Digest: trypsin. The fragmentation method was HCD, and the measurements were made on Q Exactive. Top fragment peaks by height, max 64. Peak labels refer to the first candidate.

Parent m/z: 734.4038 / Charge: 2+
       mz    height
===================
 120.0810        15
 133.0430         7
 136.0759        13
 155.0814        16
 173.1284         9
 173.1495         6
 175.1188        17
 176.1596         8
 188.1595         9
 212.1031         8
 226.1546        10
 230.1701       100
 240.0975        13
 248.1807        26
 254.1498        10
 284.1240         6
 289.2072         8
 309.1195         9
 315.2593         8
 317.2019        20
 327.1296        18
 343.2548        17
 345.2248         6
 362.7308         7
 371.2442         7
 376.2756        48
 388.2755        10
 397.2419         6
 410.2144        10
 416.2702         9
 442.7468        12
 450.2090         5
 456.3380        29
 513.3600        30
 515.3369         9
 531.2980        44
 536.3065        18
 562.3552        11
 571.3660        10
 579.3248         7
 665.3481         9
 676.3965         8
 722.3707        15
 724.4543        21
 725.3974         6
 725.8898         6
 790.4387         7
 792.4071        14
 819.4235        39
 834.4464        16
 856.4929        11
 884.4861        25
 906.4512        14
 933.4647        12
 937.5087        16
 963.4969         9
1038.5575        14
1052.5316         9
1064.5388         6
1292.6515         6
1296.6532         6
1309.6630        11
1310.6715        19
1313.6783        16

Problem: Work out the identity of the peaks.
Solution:
230.1701	whole tag
376.2756	y_1+
531.2980	b_3+
317.2019	b_1+
937.5087	y_5+
120.0810	Imm-F
906.4512	b_6+
792.4071	b_5+
562.3552	y_2+
388.2755	a_2+
1052.5316	y_6+
416.2702	b_2+
676.3965	y_3+
289.2072	a_1+
790.4387	y_4+
725.8898	precursor-NH3++
725.3974	precursor-H2O++

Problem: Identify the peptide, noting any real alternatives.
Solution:
* (tmt)-SVDFNNWK(tmt) (almost certain)